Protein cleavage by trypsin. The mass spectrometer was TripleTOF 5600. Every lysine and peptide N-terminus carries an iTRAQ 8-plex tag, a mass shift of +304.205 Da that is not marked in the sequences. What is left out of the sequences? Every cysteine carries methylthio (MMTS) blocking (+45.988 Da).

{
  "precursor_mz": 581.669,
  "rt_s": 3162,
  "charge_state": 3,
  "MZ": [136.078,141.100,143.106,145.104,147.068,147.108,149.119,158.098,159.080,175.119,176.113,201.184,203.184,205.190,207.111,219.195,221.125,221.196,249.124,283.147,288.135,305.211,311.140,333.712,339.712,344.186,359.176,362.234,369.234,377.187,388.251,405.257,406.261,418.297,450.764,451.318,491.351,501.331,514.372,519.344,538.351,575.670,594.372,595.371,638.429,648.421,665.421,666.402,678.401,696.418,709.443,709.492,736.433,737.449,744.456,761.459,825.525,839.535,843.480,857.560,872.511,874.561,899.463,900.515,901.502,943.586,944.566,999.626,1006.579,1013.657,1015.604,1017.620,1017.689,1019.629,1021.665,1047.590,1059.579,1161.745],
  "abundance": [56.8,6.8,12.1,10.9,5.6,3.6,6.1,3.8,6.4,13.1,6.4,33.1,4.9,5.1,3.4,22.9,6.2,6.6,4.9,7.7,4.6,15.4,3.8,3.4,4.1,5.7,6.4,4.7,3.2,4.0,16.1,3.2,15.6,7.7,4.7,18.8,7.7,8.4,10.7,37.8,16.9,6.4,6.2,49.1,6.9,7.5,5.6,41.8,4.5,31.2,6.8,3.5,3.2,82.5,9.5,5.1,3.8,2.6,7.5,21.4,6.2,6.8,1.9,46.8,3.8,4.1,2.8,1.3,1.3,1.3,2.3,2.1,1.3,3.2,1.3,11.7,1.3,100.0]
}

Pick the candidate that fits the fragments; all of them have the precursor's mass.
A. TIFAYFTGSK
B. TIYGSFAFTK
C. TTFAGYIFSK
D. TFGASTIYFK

A fits best.

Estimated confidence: secure
Interpreted peaks: y1 = 451.318 | y2 = 538.351 | y3 = 595.371 | y4 = 696.418 | y5 = 843.480 | b1 = 406.261 | b2 = 519.344 | b3 = 666.402 | b4 = 737.449 | b5 = 900.515 | b6 = 1047.590 | y4-H2O = 678.401 | y4-H2O^2 = 339.712 | y7-H2O = 1059.579 | b2-H2O = 501.331 | a2 = 491.351 | precursor-H2O^3 = 575.670 | int(FT) = 249.124 | int(YF) = 311.140 | imm Y = 136.078 | intact tag = 305.211